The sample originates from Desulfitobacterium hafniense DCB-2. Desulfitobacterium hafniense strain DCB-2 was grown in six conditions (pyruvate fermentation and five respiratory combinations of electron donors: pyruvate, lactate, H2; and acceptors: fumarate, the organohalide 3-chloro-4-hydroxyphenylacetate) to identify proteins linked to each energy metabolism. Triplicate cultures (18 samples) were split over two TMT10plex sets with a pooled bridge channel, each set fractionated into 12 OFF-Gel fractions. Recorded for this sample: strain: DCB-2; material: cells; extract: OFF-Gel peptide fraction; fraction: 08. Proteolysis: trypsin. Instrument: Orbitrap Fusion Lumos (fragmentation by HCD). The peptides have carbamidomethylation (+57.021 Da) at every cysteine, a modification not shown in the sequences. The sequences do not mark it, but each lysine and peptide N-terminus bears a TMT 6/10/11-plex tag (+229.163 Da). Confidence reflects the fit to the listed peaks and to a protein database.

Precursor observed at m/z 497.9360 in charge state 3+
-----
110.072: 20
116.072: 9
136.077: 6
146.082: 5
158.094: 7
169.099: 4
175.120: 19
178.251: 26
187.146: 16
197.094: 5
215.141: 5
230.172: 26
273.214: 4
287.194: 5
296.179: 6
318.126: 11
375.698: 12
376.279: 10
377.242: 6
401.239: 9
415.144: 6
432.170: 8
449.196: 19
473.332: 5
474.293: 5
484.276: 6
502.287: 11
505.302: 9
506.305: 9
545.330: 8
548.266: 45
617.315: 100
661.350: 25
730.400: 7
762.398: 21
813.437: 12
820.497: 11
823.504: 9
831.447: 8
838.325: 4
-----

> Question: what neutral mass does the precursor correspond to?
1490.786 Da [(m/z − 1.00728) × 3].

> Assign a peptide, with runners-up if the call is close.
GNTDITIVNCR (0.99)

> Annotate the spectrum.
175.120 = y(1), 449.196 = y(3), 548.266 = y(4), 661.350 = y(5), 762.398 = y(6), 287.194 = b(1), 401.239 = b(2), 502.287 = b(3), 617.315 = b(4), 730.400 = b(5), 831.447 = b(6), 158.094 = y(1)-NH3, 318.126 = y(2)-NH3, 432.170 = y(3)-NH3, 484.276 = b(3)-H2O, 813.437 = b(6)-H2O, 474.293 = a(3), 187.146 = int. IT-CO, 215.141 = int. IT, 230.172 = tag ion

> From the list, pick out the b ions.
b1, b2, b3, b4, b5 and b6.

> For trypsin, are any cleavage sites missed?
Zero.

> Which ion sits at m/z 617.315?
m/z 617.315: b(4), the first 4 residues (GNTD), charge 1+.

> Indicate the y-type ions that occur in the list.
y1, y3, y4, y5 and y6.